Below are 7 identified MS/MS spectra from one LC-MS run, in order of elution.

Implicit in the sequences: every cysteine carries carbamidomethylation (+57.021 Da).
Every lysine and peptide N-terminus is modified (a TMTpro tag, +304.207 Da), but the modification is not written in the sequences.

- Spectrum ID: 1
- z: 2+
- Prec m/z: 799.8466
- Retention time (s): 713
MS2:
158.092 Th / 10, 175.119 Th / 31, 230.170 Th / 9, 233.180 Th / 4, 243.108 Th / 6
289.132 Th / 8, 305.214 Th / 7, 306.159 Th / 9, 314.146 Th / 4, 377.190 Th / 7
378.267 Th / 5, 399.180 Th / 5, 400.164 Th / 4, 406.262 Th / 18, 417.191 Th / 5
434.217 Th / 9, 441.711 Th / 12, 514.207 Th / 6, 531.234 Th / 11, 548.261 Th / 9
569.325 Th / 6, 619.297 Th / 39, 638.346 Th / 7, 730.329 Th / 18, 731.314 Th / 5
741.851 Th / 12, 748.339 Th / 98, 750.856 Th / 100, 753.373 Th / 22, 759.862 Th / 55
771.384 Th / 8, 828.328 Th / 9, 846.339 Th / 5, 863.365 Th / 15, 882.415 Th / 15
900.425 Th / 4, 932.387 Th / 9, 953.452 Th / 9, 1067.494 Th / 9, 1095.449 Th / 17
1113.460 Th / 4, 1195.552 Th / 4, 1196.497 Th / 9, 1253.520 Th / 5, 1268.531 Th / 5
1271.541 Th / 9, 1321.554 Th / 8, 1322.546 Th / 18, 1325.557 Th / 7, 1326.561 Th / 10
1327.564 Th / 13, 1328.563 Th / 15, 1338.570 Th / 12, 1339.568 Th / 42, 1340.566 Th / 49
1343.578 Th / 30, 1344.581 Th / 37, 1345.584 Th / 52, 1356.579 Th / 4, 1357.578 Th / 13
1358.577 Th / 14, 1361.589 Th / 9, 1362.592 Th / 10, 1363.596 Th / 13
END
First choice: TYS[Phospho]DEANQMR
Match probability: 99%
Next best: none
Monoisotopic mass: 1597.6768 Da; Source protein: Rab11 family-interacting protein 5 (RAB11FIP5, Q9BXF6)
Peak annotations:
ion	m/z
y1	175.119
y2	306.159
y3	434.217
y4	548.261
y5	619.297
y6	748.339
y7	863.365
b1	406.262
b2	569.325
y1-17	158.092
y2-17	289.132
y3-17	417.191
y4-17	531.234
y6-18	730.329
y6-17	731.314
y7-17	846.339
y8-98	932.387
y9-98	1095.449
b3-98	638.346
b4-98	753.373
b5-98	882.415
b6-98	953.452
b7-98	1067.494
b8-98	1195.552
a1	378.267
precursor-98^2	750.856
int NQ	243.108
int ANQ	314.146
tag ion	305.214

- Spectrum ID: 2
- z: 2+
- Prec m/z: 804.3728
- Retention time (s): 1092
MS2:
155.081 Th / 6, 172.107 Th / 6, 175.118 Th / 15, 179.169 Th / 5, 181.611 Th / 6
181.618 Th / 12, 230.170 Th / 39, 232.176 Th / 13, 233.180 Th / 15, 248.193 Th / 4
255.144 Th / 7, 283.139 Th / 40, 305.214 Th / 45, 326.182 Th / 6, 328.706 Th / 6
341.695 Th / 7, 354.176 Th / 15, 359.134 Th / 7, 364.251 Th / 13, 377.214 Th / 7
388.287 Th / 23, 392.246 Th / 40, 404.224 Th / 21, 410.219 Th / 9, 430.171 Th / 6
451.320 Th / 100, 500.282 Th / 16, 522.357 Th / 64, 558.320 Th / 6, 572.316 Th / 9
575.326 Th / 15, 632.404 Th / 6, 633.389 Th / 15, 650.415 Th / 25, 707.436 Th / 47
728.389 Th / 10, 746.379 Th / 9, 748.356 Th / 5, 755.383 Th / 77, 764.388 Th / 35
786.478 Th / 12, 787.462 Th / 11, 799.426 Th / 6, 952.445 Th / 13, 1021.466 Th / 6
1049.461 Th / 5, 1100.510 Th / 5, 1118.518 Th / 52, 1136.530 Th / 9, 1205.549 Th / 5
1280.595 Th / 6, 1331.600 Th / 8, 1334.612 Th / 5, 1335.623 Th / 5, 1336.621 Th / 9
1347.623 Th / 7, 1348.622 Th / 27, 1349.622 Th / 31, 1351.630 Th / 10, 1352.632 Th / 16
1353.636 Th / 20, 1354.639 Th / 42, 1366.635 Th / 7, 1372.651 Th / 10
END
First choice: SPS[Phospho]FGGASEASAR
Match probability: 99%
Next best: none
Monoisotopic mass: 1606.7313 Da; Source protein: Trafficking protein particle complex subunit 12 (TRAPPC12, Q8WVT3)
Peak annotations:
ion	m/z
y1	175.118
y4	404.224
y8	748.356
y10	952.445
b1	392.246
y11-98	1021.466
y12-98	1118.518
b3-98	558.320
a1	364.251
precursor-98^2	755.383
tag ion	305.214

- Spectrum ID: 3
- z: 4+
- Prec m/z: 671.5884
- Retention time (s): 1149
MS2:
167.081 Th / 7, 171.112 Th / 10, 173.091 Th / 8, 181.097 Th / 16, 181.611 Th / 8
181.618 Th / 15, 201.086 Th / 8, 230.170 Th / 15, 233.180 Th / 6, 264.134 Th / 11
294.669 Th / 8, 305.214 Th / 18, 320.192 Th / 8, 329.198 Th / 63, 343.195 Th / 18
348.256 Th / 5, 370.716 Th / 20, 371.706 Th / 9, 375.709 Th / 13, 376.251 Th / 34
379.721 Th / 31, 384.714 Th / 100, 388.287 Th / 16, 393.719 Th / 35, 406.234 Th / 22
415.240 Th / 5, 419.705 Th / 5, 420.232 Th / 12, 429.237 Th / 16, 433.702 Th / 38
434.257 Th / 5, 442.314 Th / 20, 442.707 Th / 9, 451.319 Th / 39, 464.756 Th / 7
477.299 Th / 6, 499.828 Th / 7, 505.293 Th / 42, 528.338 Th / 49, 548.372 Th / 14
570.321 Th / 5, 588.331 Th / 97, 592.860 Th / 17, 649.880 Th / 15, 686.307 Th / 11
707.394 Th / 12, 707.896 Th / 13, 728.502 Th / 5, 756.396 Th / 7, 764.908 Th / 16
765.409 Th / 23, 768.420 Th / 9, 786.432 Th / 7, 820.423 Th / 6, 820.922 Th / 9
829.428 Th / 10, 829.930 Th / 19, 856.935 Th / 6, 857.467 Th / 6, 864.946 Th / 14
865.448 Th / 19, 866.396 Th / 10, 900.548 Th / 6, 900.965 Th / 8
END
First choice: AET[Phospho]PTAAEDDNEGDKK
Match probability: 99%
Next best: none
Monoisotopic mass: 2682.3207 Da; Source protein: Eukaryotic translation initiation factor 5B (EIF5B, O60841)
Peak annotations:
ion	m/z
y1	451.319
y2^2	442.314
y3^2	499.828
y4^2	528.338
y5^2	592.860
y6^2	649.880
y7^2	707.394
y8^2	764.908
y9^2	829.428
y10^2	864.946
b1	376.251
b2	505.293
b3	686.307
y8-17^2	756.396
y9-18^2	820.423
y9-17^2	820.922
b3-98	588.331
b5-98	786.432
b5-18	866.396
b6-98	857.467
a1	348.256
a2	477.299
tag ion	305.214
y7^2 M+1	707.896
y8^2 M+1	765.409
y10^2 M+1	865.448

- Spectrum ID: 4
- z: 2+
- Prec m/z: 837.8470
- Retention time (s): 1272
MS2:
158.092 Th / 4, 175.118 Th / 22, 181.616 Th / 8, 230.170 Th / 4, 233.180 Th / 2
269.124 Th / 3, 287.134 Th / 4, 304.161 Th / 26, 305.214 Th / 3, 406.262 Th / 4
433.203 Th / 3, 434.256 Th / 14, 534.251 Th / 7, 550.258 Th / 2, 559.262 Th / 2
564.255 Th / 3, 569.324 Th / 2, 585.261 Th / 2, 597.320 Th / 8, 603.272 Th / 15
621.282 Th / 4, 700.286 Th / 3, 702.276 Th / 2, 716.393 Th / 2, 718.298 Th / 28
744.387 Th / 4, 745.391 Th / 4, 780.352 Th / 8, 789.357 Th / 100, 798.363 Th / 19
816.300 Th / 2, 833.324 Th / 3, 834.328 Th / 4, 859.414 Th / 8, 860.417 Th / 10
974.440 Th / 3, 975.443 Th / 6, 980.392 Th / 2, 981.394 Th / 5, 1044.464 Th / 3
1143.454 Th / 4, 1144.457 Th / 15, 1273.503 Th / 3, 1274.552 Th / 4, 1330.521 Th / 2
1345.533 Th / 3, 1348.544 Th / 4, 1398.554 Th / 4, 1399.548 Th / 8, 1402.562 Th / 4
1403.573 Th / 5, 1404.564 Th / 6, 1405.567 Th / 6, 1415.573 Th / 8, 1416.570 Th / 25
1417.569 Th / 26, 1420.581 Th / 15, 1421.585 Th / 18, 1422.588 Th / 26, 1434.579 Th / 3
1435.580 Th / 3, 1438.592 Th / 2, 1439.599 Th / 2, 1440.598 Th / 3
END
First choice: EYFDDS[Phospho]TEER
Match probability: 98%
Next best: none
Monoisotopic mass: 1673.6783 Da; Source protein: Serum response factor-binding protein 1 (SRFBP1, Q8NEF9)
Peak annotations:
ion	m/z
y1	175.118
y2	304.161
y3	433.203
y4	534.251
b1	434.256
b2	597.320
b3	744.387
b4	859.414
b5	974.440
y1-17	158.092
y2-17	287.134
y5-98	603.272
y6-98	718.298
y7-98	833.324
y8-98	980.392
y9-98	1143.454
a1	406.262
a2	569.324
a3	716.393
tag ion	305.214
y7-98 M+1	834.328

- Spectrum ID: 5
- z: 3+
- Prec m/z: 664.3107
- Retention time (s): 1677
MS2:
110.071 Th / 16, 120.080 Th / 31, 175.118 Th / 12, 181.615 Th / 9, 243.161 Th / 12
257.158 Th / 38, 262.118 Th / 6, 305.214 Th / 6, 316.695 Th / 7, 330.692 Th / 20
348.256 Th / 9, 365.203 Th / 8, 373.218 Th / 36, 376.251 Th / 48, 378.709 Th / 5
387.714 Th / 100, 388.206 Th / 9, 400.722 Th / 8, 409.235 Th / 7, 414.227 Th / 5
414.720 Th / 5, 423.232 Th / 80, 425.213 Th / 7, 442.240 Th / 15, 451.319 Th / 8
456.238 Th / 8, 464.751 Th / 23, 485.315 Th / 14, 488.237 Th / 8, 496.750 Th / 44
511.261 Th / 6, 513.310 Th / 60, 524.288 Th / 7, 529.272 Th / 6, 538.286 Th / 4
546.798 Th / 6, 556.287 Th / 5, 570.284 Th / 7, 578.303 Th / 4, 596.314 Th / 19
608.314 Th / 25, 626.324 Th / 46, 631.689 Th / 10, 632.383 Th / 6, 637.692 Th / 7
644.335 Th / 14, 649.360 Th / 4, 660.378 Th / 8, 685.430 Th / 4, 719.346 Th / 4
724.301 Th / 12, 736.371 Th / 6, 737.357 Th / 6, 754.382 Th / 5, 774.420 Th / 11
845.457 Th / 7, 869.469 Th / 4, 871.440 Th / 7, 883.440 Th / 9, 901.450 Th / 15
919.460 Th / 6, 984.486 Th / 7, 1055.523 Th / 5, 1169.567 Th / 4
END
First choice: AHFNAM[Oxidation]FQPSS[Phospho]PTR
Match probability: 95%
Next best: none
Monoisotopic mass: 1989.9093 Da; Source protein: General transcription factor 3C polypeptide 2 (GTF3C2, Q8WUA4)
Peak annotations:
ion	m/z
y1	175.118
y3	373.218
y6	724.301
b1	376.251
b2	513.310
b2^2	257.158
b3	660.378
b3^2	330.692
b4	774.420
b4^2	387.714
b5	845.457
b5^2	423.232
b6^2	496.750
b7^2	570.284
y4-98	442.240
y5-98	529.272
y6-98	626.324
y7-98	754.382
y8-98	901.450
b4-18^2	378.709
b5-18^2	414.227
b5-17^2	414.720
b6-17^2	488.237
a1	348.256
a2	485.315
a3	632.383
int FN	262.118
immonium H	110.071
immonium F	120.080
tag ion	305.214

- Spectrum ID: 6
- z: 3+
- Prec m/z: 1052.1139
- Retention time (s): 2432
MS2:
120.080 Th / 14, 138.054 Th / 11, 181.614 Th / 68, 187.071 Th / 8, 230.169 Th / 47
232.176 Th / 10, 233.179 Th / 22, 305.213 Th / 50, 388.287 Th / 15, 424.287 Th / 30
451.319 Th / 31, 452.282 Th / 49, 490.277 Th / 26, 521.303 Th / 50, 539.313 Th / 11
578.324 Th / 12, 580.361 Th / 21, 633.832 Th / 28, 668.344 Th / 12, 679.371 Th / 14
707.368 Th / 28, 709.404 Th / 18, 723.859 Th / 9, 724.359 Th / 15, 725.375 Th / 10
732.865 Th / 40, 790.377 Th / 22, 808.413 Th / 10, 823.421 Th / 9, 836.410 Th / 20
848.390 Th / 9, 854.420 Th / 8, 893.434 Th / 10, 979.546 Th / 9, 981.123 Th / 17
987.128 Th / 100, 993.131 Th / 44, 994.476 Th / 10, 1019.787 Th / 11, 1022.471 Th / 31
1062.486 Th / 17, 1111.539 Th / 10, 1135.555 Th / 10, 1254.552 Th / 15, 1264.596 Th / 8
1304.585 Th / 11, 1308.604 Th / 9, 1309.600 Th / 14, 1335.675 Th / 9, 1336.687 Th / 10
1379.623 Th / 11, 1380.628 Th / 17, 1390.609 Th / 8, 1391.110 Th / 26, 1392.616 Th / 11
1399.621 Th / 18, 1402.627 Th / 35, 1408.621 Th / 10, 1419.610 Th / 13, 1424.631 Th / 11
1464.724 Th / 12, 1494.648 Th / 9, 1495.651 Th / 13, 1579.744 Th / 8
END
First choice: FS[Phospho]GEEGEIEDDES[Phospho]GTENREEK
Match probability: 95%
Next best: none
Monoisotopic mass: 3153.3198 Da; Source protein: Thyroid hormone receptor-associated protein 3 (THRAP3, Q9Y2W1)
Peak annotations:
ion	m/z
y1	451.319
y2	580.361
y3	709.404
y5	979.546
y5^2	490.277
y8^2	633.832
b1	452.282
y9-98	1335.675
y9-98^2	668.344
y10-98	1464.724
y10-98^2	732.865
y11-98	1579.744
y11-98^2	790.377
b2-98	521.303
b3-98	578.324
b4-98	707.368
b5-98	836.410
b6-98	893.434
b7-98	1022.471
b8-98	1135.555
b9-98	1264.596
b10-98	1379.623
b11-98	1494.648
a1	424.287
int GE	187.071
immonium F	120.080
tag ion	305.213
y9-98 M+1	1336.687
b10-98 M+1	1380.628
b11-98 M+1	1495.651

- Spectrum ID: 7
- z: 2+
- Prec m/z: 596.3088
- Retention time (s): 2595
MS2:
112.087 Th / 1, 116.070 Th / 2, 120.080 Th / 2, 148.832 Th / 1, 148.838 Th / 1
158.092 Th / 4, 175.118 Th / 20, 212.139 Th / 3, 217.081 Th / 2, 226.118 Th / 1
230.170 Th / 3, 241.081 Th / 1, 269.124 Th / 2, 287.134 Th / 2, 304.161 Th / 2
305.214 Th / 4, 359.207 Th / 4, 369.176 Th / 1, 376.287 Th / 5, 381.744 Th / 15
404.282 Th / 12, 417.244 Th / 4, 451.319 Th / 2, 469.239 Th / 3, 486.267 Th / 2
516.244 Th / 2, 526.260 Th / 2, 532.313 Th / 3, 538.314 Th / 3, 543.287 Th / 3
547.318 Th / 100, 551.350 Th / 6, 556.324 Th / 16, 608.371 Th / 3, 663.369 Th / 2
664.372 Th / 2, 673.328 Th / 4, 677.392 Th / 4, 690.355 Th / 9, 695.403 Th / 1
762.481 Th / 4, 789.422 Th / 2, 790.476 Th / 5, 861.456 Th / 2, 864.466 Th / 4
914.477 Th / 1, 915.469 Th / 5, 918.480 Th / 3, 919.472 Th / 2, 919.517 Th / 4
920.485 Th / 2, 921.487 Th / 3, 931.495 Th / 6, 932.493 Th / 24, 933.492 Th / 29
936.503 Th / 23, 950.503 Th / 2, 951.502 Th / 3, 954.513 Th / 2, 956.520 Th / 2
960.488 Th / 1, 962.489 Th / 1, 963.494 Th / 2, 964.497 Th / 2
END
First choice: VFGS[Phospho]LER
Match probability: 99%
Next best: none
Monoisotopic mass: 1190.6021 Da; Source protein: Maternal embryonic leucine zipper kinase (MELK, Q14680)
Peak annotations:
ion	m/z
y1	175.118
y2	304.161
y3	417.244
b1	404.282
b2	551.350
b3	608.371
y1-17	158.092
y2-17	287.134
y4-98	486.267
y5-98	543.287
y6-98	690.355
b4-98	677.392
b5-98	790.476
b6-98	919.517
a1	376.287
precursor-98^2	547.318
immonium R-17	112.087
immonium F	120.080
tag ion	305.214

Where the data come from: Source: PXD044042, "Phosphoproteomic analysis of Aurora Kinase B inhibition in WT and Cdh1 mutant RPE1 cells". The specimen is from Homo sapiens. Protein digestion was performed with trypsin. Tandem mass spectra were obtained on Orbitrap Eclipse by means of HCD fragmentation.